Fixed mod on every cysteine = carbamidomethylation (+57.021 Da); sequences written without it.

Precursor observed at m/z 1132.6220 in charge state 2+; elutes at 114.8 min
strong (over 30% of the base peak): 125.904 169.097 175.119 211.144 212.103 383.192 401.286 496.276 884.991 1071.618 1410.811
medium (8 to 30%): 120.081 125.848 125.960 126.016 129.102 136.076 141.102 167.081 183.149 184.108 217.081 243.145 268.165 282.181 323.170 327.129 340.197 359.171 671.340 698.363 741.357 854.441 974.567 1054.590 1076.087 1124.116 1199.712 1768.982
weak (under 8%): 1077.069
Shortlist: {"IPAVDPNFPNKPPLTFDIIR": "firm"}
Molecular formula: C107H166N26O28 | Explained intensity: 82% | Backbone bonds with an ion: 10 of 19 | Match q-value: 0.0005 | Precursor neutral mass: 2263.229 Da | Termini: one end was not made by the enzyme | Stretches of unproven order: V4-D5, P6-F8, P9-N10, P13-D17
Fragment assignments:
120.081 → immonium F
141.102 → int PA-CO
169.097 → int PA
175.119 → y1+
183.149 → a2+
184.108 → int PN-CO
211.144 → b2+
212.103 → int PN
243.145 → int NK
268.165 → int PAV
282.181 → b3+
327.129 → int DPN
340.197 → int PNK
359.171 → int PNF
383.192 → int PAVD
401.286 → y3+
496.276 → b5+
671.340 → int PPLTFD
698.363 → int PNFPNK
854.441 → b8+
884.991 → y15++
974.567 → y8+
1054.590 → y9-NH3+
1071.618 → y9+
1076.087 → y19++
1124.116 → parent-NH3++
1199.712 → y10+
1410.811 → y12+
1768.982 → y15+

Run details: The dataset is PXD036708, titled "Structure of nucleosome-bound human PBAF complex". This sample is of Homo sapiens origin. Conditions of this sample: strain: Expi293F; material: purified recombinant PBAF complex bound to acetylated nucleosome; treatment: DSS cross-linking with ADP-BeF3. Digested with trypsin. These are HCD spectra acquired on Q Exactive.